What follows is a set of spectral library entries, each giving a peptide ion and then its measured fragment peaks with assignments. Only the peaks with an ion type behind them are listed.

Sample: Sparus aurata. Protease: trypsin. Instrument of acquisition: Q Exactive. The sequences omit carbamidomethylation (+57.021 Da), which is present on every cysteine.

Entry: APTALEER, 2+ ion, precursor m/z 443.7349
-----
70.066 100.0 [imm. P]
74.061 23.2 [imm. T]
84.045 16.7 [imm. E-H2O]
86.097 48.8 [imm. L/I]
102.055 7.8 [imm. E]
141.102 32.1 [a2]
145.097 10.2 [internal TA-CO]
155.081 10.9 [internal TA-H2O]
158.092 2.7 [y1-NH3]
169.097 17.1 [b2]
171.112 12.3 [internal PT-CO]
173.092 5.0 [internal TA]
175.119 17.6 [y1]
181.097 5.1 [internal PT-H2O]
199.108 9.8 [internal PT]
243.133 2.6 [internal LE]
252.133 6.9 [b3-H2O]
270.144 7.0 [b3]
304.161 13.8 [y2]
408.216 14.3 [y7++]
433.204 9.1 [y3]
546.287 17.3 [y4]
617.324 17.5 [y5]
718.372 17.9 [y6]
-----
Estimated probability: 0.99